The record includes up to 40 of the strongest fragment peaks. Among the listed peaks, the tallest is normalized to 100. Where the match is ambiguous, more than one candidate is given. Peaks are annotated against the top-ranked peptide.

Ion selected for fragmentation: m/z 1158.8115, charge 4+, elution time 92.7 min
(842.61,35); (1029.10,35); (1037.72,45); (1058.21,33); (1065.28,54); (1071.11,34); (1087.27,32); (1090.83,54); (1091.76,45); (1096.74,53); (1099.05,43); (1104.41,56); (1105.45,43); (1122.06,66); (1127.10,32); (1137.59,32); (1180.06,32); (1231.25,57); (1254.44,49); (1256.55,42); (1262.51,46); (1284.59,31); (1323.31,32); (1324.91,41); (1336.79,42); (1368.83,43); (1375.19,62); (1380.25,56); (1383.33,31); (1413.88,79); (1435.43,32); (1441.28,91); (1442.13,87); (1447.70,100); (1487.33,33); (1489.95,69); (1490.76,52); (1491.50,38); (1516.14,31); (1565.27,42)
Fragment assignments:
y(11)+ 1254.44
y(20)++ 1099.05
Putative peptide: IYKNPVYEDFNFTEAPMFTQPLVNTYAIAGYNATLNC(cam)SVR [60%]
Observed mass: 4631.217 Da

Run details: Enzymatic digestion was performed using trypsin. Frag. method: CID. Fragment masses are of low resolution, good to about 0.5 m/z.